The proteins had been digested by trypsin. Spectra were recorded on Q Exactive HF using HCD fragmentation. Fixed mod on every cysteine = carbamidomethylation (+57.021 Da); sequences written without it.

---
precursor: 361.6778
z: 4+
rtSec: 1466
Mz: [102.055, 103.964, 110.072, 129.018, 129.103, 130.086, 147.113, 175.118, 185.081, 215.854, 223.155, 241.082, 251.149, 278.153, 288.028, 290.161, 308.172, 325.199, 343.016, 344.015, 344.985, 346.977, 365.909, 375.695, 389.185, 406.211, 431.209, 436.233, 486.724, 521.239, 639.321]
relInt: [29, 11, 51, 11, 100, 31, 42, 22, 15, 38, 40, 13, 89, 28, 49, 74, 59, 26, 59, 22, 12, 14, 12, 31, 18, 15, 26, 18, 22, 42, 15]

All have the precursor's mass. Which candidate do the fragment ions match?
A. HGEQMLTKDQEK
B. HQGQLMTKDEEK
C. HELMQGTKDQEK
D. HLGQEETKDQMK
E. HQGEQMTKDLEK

Answer D: HLGQEETKDQMK. For the b and y ions, the match counts are 1 for A, 1 for B, 1 for C, 8 for D and 1 for E.

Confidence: confident, 99%
Explained peaks: 129.103 (y1-H2O), 251.149 (b2), 290.161 (b3-H2O), 308.172 (b3), 110.072 (Imm-H), 147.113 (y1), 521.239 (y4), 223.155 (a2), 375.695 (y6^2), 130.086 (y1-NH3), 102.055 (Imm-E), 278.153 (y2), 431.209 (y7-H2O^2), 436.233 (b4), 389.185 (y3-NH3), 406.211 (y3)